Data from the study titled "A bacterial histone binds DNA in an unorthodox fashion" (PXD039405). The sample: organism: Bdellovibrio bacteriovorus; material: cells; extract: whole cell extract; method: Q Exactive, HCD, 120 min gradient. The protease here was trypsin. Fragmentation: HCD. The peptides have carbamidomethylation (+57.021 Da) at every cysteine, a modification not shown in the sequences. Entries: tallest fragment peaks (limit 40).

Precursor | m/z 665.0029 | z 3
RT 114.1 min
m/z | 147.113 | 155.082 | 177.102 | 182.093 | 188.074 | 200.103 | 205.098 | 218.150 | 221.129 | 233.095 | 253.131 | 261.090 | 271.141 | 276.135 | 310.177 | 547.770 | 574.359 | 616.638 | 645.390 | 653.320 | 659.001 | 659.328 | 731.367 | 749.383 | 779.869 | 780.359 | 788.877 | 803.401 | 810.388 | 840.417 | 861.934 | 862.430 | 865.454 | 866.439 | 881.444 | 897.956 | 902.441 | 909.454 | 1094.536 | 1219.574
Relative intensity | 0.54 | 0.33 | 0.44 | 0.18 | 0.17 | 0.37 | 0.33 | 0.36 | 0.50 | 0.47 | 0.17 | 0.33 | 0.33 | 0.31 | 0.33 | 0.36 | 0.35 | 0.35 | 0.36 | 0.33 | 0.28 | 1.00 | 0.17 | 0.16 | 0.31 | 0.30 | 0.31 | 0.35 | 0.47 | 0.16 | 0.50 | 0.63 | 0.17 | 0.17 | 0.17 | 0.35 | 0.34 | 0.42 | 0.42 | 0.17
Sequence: QAAPEGTVVGAQISIDSLAK + a calcium ion in place of two protons (+37.947 Da) (site open)
Certainty: 40%
Fragment matches:
147.113,y1
182.093,b2-H2O
200.103,b2
218.150,y2
253.131,b3-H2O
271.141,b3
659.001,parent-H2O+++
659.328,parent-NH3+++
861.934,y17++
862.430,y17++ isotope
866.439,y8-H2O